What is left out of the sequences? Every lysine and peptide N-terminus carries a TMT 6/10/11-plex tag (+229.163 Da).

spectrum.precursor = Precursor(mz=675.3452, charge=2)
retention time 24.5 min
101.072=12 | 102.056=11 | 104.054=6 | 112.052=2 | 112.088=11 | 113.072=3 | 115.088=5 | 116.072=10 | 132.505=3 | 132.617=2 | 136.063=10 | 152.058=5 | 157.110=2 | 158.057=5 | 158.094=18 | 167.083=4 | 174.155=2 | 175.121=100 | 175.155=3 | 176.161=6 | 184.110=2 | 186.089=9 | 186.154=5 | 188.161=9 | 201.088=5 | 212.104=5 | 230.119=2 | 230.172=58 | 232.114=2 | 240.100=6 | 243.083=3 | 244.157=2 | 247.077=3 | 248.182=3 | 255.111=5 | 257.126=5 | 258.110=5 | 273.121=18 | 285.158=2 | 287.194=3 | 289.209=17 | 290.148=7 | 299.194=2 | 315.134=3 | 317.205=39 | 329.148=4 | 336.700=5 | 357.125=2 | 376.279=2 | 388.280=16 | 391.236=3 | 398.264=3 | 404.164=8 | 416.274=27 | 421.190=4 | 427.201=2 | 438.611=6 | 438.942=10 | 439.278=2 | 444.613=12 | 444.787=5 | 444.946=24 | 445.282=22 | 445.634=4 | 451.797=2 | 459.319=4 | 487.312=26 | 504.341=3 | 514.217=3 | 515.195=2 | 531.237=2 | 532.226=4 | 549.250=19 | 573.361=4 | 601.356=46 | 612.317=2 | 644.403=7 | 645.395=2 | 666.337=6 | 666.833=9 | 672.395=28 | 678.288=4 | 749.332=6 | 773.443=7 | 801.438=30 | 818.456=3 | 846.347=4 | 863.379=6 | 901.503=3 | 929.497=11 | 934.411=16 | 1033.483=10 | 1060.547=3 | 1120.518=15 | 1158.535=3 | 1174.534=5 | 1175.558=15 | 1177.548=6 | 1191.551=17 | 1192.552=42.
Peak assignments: y1 175.12 | y2 290.15 | y3 421.19 | y4 549.25 | y5 678.29 | y6 749.33 | y7 863.38 | y8 934.41 | y9 1033.48 | b1 317.21 | b2 416.27 | b3 487.31 | b4 601.36 | b5 672.40 | b6 801.44 | b7 929.50 | b8 1060.55 | b9 1175.56 | y1-H2O 157.11 | y1-NH3 158.09 | y2-NH3 273.12 | y3-NH3 404.16 | y4-H2O 531.24 | y4-NH3 532.23 | y7-NH3 846.35 | b2-H2O 398.26 | b9-NH3 1158.54 | a1 289.21 | a2 388.28 | a3 459.32 | a4 573.36 | a5 644.40 | a6 773.44 | a7 901.50 | prec-H2O^2 666.34 | prec-NH3^2 666.83 | internal AN 186.09 | internal AE 201.09 | internal EQ-H2O 240.10 | internal MD 247.08 | internal ANA 257.13 | internal EQ 258.11 | internal VAN 285.16 | internal NAE 315.13 | internal AEQ 329.15 | imm. Q 101.07 | imm. E 102.06 | imm. M 104.05 | imm. R-NH3 112.09 | tag ion 230.17
Possible sequences:
1) SVANAEQMDR | 99%
PTMs: only the fixed ones
Elemental formula: C51[13C]4H93N16[15N]O20S
Precursor error: +11.1 ppm
Intensity explained: 69%
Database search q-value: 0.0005
Precursor neutral mass: 1348.676 Da

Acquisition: The proteins were cleaved with trypsin. The data were collected using HCD fragmentation.